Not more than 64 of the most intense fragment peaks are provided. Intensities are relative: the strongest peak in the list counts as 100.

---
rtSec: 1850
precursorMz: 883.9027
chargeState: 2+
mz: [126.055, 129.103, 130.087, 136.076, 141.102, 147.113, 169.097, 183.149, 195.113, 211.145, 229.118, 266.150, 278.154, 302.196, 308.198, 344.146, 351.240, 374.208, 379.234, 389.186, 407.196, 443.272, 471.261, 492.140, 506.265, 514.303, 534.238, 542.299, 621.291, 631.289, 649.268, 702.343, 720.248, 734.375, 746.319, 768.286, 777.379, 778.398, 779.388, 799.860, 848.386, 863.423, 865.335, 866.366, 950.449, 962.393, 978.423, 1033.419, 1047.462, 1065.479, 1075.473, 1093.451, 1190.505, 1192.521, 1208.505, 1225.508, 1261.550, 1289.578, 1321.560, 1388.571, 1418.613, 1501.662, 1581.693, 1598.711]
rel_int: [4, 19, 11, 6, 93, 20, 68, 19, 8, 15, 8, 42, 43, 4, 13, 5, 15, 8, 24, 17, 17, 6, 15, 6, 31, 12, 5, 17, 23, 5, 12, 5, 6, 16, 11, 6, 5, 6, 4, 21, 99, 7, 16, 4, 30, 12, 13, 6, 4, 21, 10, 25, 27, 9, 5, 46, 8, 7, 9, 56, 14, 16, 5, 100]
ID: APPLYC[Carbamidomethyl]DSEIDVEMK
Chance of being right: 99%
Modifications: carbamidomethylation on C6
Elemental formula: C76H119N17O27S2
Calculated mass: 1765.7903 Da
Precursor mass error: +0.3 ppm
Specificity: one end was not made by the enzyme
Ions assigned: 129.103 is y1-H2O, 130.087 is y1-NH3, 136.076 is imm. Y, 141.102 is a2, 147.113 is y1, 169.097 is b2, 183.149 is int. PL-CO, 195.113 is int. PP, 211.145 is int. PL, 229.118 is int. ID, 266.150 is b3, 278.154 is y2, 308.198 is int. PPL, 344.146 is int. DVE, 351.240 is a4, 374.208 is int. PLY, 379.234 is b4, 389.186 is y3-H2O, 407.196 is y3, 471.261 is int. PPLY, 492.140 is int. C[Carbamidomethyl]DSE, 506.265 is y4, 514.303 is a5, 534.238 is int. PLYC[Carbamidomethyl], 542.299 is b5, 621.291 is y5, 631.289 is int. PPLYC[Carbamidomethyl], 649.268 is int. PLYC[Carbamidomethyl]D, 734.375 is y6, 746.319 is int. PPLYC[Carbamidomethyl]D, 799.860 is y13 2+, 848.386 is y14 2+, 863.423 is y7, 950.449 is y8, 1047.462 is y9-H2O, 1065.479 is y9, 1225.508 is y10, 1261.550 is b11, 1388.571 is y11, 1501.662 is y12, 1581.693 is y13-NH3, 1598.711 is y13

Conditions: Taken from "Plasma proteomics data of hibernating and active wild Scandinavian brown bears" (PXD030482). The sample is from Ursus arctos arctos. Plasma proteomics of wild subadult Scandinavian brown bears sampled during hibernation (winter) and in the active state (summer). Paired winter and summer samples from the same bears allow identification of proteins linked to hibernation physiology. The sample: material: blood plasma (EDTA); extract: 50K MWCO filter permeate. Protein digestion was performed with trypsin. Fragment spectra were generated by HCD and measured on Q Exactive HF.